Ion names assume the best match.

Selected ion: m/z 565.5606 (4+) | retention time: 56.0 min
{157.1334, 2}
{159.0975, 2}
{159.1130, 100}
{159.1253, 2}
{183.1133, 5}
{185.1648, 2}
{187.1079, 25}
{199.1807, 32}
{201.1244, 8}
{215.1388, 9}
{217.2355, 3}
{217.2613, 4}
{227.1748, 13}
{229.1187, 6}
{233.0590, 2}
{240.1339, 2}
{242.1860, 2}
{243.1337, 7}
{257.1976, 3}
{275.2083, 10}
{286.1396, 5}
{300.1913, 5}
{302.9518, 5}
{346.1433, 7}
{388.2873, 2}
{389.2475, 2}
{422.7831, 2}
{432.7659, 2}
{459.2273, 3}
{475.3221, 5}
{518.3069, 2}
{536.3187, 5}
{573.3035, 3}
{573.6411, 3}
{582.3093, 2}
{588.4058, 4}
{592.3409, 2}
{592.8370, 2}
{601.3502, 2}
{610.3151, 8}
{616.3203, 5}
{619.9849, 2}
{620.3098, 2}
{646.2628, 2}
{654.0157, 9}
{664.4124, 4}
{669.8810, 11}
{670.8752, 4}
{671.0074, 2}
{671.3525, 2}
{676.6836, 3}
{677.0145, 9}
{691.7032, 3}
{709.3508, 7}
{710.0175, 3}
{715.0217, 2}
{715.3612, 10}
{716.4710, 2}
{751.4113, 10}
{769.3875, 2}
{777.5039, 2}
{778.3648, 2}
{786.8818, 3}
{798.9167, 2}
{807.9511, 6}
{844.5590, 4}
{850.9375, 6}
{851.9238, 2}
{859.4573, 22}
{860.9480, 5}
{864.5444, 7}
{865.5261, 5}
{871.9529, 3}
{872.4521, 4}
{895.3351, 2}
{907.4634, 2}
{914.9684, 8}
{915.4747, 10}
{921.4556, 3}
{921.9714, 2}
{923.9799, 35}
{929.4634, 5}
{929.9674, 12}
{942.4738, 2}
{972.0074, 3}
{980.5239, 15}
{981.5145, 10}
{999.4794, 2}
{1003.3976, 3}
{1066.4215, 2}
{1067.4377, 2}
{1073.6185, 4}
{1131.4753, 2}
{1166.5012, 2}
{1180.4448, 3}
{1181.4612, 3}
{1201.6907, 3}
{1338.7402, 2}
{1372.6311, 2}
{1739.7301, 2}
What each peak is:
* 275.2083 = y2
* 388.2873 = y3
* 475.3221 = y4
* 159.1130 = y4+++
* 588.4058 = y5
* 716.4710 = y6
* 844.5590 = y7
* 422.7831 = y7++
* 1073.6185 = y9
* 1201.6907 = y10
* 601.3502 = y10++
* 1338.7402 = y11
* 669.8810 = y11++
* 751.4113 = y12++
* 807.9511 = y13++
* 859.4573 = y14++
* 573.3035 = y14+++
* 923.9799 = y15++
* 616.3203 = y15+++
* 980.5239 = y16++
* 654.0157 = y16+++
* 691.7032 = y17+++
* 187.1079 = b2
* 300.1913 = b3
* 257.1976 = y2-H2O
* 592.3409 = y10-H2O++
* 592.8370 = y10-NH3++
* 850.9375 = y14-NH3++
* 914.9684 = y15-H2O++
* 915.4747 = y15-NH3++
* 972.0074 = y16-NH3++
* 183.1133 = internal-IS-H2O
* 199.1807 = internal-IL-CO
* 201.1244 = internal-IS
* 215.1388 = internal-LE-CO
* 227.1748 = internal-IL
* 233.0590 = internal-EC
* 242.1860 = internal-IK
* 243.1337 = internal-LE
* 346.1433 = internal-LEC
* 459.2273 = internal-ILEC
* 573.6411 = y14+++ iso1
Match: SVILECLYHQNDKQISIKK - 0.99
Modified residues: none; Formula: C100H167N27O30S; Calculated monoisotopic mass: 2258.2093 Da; Precursor mass error: +1.8 ppm; Explained intensity: 67%; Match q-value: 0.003; Measured neutral mass: 2258.213 Da; Order not fixed by the main ion series: S1-V2, N11-D12

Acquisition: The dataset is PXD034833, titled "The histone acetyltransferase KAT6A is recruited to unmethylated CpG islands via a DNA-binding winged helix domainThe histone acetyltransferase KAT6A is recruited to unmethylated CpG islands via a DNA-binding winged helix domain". Derived from Homo sapiens. Sample conditions: strain: HEK293; material: cells; extract: FLAG immunoprecipitation. For digestion, trypsin was used. Acquisition details: instrument Q Exactive HF, fragmentation HCD.